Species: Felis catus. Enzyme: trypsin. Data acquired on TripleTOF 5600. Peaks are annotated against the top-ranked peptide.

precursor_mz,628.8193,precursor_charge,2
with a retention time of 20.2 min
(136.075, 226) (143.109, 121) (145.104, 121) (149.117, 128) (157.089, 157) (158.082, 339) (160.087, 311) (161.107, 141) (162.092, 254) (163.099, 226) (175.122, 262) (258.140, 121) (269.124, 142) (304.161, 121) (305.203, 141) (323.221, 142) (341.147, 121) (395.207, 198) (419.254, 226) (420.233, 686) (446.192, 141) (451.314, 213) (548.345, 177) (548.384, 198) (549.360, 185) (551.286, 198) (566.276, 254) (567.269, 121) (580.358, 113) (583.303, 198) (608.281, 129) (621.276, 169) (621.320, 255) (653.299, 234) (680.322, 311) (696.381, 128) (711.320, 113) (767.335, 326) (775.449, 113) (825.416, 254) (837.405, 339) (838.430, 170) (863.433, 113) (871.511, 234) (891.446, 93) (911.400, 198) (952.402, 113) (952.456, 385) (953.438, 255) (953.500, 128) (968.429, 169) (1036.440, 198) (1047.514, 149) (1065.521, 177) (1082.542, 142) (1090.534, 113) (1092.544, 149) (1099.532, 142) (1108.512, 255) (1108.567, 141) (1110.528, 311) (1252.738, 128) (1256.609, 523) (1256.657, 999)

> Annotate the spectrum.
| m/z | ion |
|---|---|
| 304.161 | y2 |
| 837.405 | y6 |
| 420.233 | b1 |
| 583.303 | b2 |
| 696.381 | b3 |
| 825.416 | b4 |
| 953.500 | b5 |
| 1082.542 | b6 |
| 1065.521 | b6-NH3 |
| 136.075 | imm(Y) |

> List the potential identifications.
(+304.21)-DYLEQER (prob. 0.95)

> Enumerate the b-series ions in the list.
b1, b2, b3, b4, b5 and b6.

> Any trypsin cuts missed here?
No.